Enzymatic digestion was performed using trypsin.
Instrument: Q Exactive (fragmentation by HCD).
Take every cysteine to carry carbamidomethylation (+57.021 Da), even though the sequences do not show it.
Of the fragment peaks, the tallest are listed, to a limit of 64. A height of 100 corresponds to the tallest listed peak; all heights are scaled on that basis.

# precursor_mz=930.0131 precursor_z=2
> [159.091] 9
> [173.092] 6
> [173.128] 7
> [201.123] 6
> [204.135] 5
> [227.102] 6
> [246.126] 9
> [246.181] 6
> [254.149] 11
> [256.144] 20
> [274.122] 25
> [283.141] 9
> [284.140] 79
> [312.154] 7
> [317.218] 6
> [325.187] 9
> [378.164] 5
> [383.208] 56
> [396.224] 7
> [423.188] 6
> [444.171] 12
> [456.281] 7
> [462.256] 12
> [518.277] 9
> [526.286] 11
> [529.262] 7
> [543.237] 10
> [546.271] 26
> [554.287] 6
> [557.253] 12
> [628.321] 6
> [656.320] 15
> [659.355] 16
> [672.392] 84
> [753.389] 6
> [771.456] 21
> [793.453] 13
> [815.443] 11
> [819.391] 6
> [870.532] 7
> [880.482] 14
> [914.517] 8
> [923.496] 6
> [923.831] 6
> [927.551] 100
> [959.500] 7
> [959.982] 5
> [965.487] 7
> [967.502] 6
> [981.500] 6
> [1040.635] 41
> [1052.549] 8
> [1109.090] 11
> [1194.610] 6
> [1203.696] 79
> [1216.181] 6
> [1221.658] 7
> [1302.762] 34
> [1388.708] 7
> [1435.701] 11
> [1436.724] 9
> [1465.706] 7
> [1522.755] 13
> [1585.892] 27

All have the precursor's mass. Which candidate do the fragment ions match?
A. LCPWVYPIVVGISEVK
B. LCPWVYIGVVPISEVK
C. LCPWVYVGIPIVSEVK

Option B, LCPWVYIGVVPISEVK. Matched b and y ions per candidate: 11 for A, 15 for B and 12 for C.

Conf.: almost certain
What each peak is: 159.091 -> imm W, 173.128 -> internal IS-CO, 201.123 -> internal IS, 246.126 -> a2, 246.181 -> y2, 256.144 -> internal PW-CO, 274.122 -> b2, 284.140 -> internal PW, 383.208 -> internal PWV, 444.171 -> internal CPW, 462.256 -> y4, 526.286 -> internal PISEV, 529.262 -> a4, 543.237 -> internal CPWV, 546.271 -> internal PWVY, 557.253 -> b4, 656.320 -> b5, 659.355 -> internal PWVYI, 672.392 -> y6, 771.456 -> y7, 793.453 -> y14^2, 819.391 -> b6, 870.532 -> y8, 927.551 -> y9, 1040.635 -> y10, 1203.696 -> y11, 1302.762 -> y12, 1585.892 -> y14